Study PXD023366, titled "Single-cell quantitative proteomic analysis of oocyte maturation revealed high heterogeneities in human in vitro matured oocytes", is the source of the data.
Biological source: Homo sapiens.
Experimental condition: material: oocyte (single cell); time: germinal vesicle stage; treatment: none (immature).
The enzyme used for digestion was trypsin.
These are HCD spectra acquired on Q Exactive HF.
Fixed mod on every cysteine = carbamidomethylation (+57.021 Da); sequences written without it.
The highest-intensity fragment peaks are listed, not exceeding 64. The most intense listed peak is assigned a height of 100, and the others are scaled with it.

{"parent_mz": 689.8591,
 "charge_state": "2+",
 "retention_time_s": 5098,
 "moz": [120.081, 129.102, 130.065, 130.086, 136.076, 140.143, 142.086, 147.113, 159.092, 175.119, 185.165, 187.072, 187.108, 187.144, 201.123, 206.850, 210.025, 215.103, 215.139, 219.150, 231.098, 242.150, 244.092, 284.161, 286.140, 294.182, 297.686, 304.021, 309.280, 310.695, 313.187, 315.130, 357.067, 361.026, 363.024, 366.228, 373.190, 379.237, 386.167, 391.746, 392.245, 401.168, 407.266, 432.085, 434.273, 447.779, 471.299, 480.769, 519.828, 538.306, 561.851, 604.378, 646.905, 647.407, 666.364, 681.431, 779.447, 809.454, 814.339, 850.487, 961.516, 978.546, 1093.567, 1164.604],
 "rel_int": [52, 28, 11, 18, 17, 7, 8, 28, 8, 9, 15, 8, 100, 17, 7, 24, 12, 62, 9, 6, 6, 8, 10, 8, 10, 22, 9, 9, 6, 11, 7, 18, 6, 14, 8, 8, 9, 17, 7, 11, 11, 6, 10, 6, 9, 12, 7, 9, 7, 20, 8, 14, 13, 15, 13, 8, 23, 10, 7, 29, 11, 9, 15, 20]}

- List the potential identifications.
  DVADQALQMLFK
How sure: secure

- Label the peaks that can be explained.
  187.108 = a2; 215.103 = b2; 120.081 = imm(F); 850.487 = y7; 129.102 = y1-H2O; 147.113 = y1; 779.447 = y6; 294.182 = y2; 538.306 = y4; 1164.604 = y10; 315.130 = int. ADQ; 130.086 = y1-NH3; 1093.567 = y9; 666.364 = y5; 961.516 = y8-NH3; 407.266 = y3; 244.092 = int. DQ; 286.140 = b3; 373.190 = int. LQM; 978.546 = y8; 187.072 = int. AD; 242.150 = int. LQ; 386.167 = int. ADQA; 313.187 = int. QAL; 401.168 = b4

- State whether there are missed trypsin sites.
  None were missed.

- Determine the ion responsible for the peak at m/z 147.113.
  The signal at m/z 147.113 is annotated y1: the last residue (K), charge 1+.

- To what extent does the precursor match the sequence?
  The deviation from the calculated m/z of 689.8554 is +5.4 ppm.

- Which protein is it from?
  Protein PAT1 homolog 2 (PATL2, C9JE40), residues 404 to 415.